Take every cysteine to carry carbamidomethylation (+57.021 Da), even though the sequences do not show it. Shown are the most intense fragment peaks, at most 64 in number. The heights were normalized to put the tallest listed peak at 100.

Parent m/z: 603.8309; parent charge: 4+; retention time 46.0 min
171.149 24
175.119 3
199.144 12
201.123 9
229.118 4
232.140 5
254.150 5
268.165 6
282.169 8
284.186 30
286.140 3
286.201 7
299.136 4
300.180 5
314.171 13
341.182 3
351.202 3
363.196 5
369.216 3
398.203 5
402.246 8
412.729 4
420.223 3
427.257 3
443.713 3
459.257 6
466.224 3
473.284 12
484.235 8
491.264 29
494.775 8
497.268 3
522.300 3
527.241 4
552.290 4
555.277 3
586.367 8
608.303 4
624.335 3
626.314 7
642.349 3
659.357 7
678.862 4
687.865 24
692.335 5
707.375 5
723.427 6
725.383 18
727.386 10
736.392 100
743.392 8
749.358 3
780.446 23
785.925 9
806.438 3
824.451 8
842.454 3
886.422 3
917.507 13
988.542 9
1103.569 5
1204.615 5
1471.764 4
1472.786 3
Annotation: 175.119 y1 +R | 232.140 y2 +G | 402.246 y4 +GL | 473.284 y5 +A | 586.367 y6 +L | 723.427 y7 +H | 780.446 y8 +G | 917.507 y9 +H | 459.257 y9^2+ | 988.542 y10 +A | 494.775 y10^2+ | 1103.569 y11 +D | 552.290 y11^2+ | 1204.615 y12 +T | 659.357 y13^2+ +L | 687.865 y14^2+ +G | 1471.764 y15 +P | 736.392 y15^2+ | 491.264 y15^3+ | 785.925 y16^2+ +V | 199.144 b2 +VV | 314.171 b3 +D | 427.257 b4 +L | 642.349 b7 +GSA | 743.392 b8 +T | 842.454 b9 +V | 678.862 y14-H2O^2+ | 727.386 y15-H2O^2+ | 624.335 b7-H2O | 725.383 b8-H2O | 824.451 b9-H2O | 171.149 a2 | 201.123 internal TV | 229.118 internal DL | 254.150 internal VPG | 268.165 internal PGL | 286.140 internal DLG | 369.216 internal PGLT | 555.277 internal PGLTDA
Top candidate: VVDLGSATVVPGLTDAHGHLAGLGR
Chance of being right: 99%
Mods: none
Formula: C105H174N32O33
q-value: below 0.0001
Taxon: Myxococcus xanthus
Order not fixed by the main ion series: G5-A7, G22-L23

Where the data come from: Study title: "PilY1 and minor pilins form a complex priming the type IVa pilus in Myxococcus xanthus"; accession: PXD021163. The specimen is from Myxococcus xanthus DK 1622. Recorded for this sample: strain: DK1622 derivative. Protease for the digest: trypsin. Spectrometer: Q Exactive.